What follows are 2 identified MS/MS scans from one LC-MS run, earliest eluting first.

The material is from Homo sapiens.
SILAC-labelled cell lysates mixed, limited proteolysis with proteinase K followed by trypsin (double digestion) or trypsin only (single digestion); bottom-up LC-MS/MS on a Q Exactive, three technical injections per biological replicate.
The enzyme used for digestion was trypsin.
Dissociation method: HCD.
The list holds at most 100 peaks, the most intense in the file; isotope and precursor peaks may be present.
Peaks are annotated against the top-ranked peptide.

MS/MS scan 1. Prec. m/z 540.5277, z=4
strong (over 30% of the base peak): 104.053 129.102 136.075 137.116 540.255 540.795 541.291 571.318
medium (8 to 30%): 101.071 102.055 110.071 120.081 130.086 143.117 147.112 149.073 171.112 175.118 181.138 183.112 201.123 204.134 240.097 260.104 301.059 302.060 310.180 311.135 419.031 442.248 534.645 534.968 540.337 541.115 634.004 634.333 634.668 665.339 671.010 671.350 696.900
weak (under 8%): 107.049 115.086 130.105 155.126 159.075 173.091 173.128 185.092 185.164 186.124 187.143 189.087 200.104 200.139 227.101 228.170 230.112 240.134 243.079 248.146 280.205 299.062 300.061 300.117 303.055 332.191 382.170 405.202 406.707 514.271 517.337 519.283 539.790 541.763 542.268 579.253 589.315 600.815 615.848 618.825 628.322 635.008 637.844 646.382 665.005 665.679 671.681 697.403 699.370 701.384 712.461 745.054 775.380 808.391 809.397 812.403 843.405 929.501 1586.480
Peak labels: 147.112 (y1+ +K); 204.134 (y2+ +G); 332.191 (y3+ +Q); 701.384 (y6+ +QQL); 929.501 (y8+ +EV); 634.004 (y16+++); 260.104 (b2+ +MQ); 129.102 (y1-H2O+); 130.086 (y1-NH3+); 186.124 (y2-H2O+); 243.079 (b2-NH3+); 101.071 (imm. Q); 102.055 (imm. E); 104.053 (imm. M); 110.071 (imm. H); 136.075 (imm. Y); 130.105 (y1-H2O+ isotope); 634.333 (y16+++ isotope); 634.668 (y16+++ 2nd isotope); 635.008 (y16+++ 3rd isotope)
Best candidate: MQASYREHVKEVQQLQGK
Reliability: 0.90
Next best: -
Monoisotopic mass: 2158.0953 Da; Protein: Ribosome-binding protein 1 (RRBP1, Q9P2E9); Residues: 762-779

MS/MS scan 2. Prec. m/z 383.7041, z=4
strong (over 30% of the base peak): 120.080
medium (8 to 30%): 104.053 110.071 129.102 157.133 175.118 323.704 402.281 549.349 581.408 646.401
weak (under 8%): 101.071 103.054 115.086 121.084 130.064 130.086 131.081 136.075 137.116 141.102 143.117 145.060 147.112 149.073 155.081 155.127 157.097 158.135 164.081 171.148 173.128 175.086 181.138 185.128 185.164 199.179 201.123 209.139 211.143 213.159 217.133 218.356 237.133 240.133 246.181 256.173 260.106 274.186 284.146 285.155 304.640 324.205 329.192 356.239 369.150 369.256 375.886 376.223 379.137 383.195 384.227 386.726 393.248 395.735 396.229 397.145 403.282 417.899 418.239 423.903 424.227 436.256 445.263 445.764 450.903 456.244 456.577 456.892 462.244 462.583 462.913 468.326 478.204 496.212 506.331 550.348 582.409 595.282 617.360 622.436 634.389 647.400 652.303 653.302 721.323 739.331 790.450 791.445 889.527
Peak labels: 175.118 (y1+ +R); 274.186 (y2+ +V); 402.281 (y3+ +K); 549.349 (y4+ +F); 646.401 (y5+ +P); 323.704 (y5++); 790.450 (y7+ +GS); 395.735 (y7++); 889.527 (y8+ +V); 445.263 (y8++); 375.886 (y10+++ +HV); 423.903 (y12+++ +GS); 462.244 (y13+++ +N(+0.98)); 256.173 (y2-H2O+); 386.726 (y7-H2O++); 436.256 (y8-H2O++); 129.102 (internal-VG-CO); 145.060 (internal-GS); 157.097 (internal-VG); 209.139 (internal-HV-CO); 237.133 (internal-HV); 397.145 (internal-N(+0.98)GSH); 110.071 (imm. H); 120.080 (imm. F); 121.084 (imm. F isotope); 324.205 (y5++ isotope); 376.223 (y10+++ isotope); 403.282 (y3+ isotope); 445.764 (y8++ isotope); 462.583 (y13+++ isotope); 462.913 (y13+++ 2nd isotope); 550.348 (y4+ isotope); 647.400 (y5+ isotope)
Best candidate: FN(+0.98)GSHVVGSPFKVR
Reliability: 0.99
Next best: -
Monoisotopic mass: 1530.7943 Da; Protein: Filamin-B (FLNB, O75369); Residues: 2361-2374